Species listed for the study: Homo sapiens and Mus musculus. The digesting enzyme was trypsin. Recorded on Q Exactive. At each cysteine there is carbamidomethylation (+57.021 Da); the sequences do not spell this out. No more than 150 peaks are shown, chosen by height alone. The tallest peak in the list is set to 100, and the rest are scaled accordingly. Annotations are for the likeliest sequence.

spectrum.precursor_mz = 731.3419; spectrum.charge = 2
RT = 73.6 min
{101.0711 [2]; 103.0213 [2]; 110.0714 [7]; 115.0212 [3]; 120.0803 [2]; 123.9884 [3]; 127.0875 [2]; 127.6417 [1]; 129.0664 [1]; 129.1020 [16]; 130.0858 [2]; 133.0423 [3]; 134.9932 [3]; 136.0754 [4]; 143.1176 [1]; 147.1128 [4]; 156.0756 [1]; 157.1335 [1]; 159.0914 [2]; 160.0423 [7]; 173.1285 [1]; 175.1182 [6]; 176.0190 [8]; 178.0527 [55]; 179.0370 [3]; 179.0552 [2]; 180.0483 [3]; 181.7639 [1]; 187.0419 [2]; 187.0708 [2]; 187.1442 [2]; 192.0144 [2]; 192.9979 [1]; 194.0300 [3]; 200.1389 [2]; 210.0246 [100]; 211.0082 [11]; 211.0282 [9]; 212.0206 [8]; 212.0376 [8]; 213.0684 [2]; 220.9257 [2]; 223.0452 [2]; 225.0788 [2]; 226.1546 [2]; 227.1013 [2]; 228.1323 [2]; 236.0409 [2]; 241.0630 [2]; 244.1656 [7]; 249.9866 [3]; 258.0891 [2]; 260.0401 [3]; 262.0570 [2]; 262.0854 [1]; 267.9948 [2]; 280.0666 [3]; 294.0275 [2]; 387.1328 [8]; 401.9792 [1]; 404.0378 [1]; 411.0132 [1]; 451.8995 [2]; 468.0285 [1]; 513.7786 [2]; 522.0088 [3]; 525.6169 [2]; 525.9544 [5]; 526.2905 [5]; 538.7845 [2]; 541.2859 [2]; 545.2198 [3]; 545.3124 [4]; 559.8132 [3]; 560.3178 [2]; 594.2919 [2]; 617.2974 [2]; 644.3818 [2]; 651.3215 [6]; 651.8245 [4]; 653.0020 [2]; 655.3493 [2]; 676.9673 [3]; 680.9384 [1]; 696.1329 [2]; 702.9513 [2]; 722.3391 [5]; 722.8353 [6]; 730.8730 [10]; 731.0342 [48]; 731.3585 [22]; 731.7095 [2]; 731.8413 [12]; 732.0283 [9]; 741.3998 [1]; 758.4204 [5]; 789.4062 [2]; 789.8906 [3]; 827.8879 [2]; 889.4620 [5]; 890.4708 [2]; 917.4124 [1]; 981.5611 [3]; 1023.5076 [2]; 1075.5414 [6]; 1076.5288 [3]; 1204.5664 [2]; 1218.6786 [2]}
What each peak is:
101.0711 imm. Q
133.0423 a1
159.0914 imm. W
175.1182 y1
258.0891 b2
387.1328 b3
545.3124 y4
644.3818 y5
651.3215 y10++
651.8245 y10++ M+1
741.3998 y6-NH3
758.4204 y6
889.4620 y7
890.4708 y7 M+1
1075.5414 y8
Possible peptides: {"CPEWMNVQNKR": "90%"}
Chemical formula: C61H96N20O18S2; Matched intensity: 10%; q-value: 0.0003; Precursor neutral mass: 1460.669 Da; Order taken from the database: Q8-K10